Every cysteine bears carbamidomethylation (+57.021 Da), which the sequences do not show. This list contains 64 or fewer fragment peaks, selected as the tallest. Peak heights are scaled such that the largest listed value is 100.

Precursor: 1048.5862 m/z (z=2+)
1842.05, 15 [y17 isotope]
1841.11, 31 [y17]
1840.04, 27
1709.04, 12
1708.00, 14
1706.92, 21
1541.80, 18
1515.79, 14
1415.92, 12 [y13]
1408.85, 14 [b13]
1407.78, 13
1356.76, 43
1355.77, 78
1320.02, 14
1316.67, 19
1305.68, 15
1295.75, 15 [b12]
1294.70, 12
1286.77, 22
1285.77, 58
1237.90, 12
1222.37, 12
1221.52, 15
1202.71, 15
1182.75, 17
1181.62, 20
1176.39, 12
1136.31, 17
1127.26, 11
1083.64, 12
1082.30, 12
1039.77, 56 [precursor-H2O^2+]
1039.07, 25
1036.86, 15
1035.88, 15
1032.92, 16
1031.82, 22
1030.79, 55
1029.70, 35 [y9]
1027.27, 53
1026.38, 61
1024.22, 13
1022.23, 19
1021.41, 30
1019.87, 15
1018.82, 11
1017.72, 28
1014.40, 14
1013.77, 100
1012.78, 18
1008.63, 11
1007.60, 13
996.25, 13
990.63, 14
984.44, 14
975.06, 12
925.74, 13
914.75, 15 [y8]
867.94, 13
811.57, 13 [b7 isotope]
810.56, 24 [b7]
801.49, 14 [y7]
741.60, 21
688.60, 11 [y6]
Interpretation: VRPLNTEGSLN(+0.98)LLGLETIR, probability 80%; alternatively VRPLN(+0.98)TEGSLNLLGLETIR, probability 10%; alternatively VRPLNTEGSLNLLGLETIR via the M+1 peak, probability 5%
Protein: Serine/threonine-protein kinase MRCK alpha (Cdc42bpa, Q3UU96); Protein positions: 1476-1494; Measured neutral mass: 2095.158 Da

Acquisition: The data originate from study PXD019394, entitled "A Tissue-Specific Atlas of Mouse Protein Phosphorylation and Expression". The sample is from Mus musculus. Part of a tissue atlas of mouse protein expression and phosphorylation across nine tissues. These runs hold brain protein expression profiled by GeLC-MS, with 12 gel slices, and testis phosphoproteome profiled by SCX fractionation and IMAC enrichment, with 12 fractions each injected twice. Experimental condition: run type: fraction series; material: brain; extract: whole proteome, in-gel tryptic digest; fraction: 3. Digestion protease: trypsin. MS instrument: LTQ Orbitrap | fragmentation: CID. Fragment m/z values are accurate only to about 0.5.